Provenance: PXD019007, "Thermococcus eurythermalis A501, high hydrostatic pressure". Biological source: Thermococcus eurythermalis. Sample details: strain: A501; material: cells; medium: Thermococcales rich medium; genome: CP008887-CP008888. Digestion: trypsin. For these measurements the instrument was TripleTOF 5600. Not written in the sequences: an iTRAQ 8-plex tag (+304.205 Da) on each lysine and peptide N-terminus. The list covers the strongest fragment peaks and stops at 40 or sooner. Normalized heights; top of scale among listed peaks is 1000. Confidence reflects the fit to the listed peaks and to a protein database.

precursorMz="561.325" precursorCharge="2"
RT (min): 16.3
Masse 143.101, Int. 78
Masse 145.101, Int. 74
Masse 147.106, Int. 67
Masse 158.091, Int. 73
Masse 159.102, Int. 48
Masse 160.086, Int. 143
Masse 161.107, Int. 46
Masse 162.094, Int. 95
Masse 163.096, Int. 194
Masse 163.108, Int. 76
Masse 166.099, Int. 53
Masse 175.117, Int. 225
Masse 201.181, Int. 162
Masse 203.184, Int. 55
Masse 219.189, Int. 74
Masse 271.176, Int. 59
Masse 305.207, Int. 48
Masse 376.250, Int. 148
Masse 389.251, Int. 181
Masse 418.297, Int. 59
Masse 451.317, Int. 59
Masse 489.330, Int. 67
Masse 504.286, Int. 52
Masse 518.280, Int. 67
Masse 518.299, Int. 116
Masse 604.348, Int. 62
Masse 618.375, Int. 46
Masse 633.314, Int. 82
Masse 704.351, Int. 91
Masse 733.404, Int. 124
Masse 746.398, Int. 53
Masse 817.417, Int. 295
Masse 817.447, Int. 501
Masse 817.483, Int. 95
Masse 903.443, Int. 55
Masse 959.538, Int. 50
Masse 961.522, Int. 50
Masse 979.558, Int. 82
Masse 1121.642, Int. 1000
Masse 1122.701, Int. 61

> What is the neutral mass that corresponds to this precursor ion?
1120.635 Da = 2 × (m/z − 1.00728).

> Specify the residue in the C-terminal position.
Arginine (R)

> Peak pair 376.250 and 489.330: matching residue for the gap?
That is a gap of 113.080, so it matches leucine or isoleucine (L/I) (residue mass 113.084).

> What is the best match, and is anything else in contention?
AIEDTIR
Reliability: 0.99
Close rivals: none in contention

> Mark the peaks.
  158.091 y1-NH3
  175.117 y1
  271.176 y2-NH3
  376.250 b1
  389.251 y3
  489.330 b2
  504.286 y4
  618.375 b3
  633.314 y5
  733.404 b4
  746.398 y6
  1121.642 p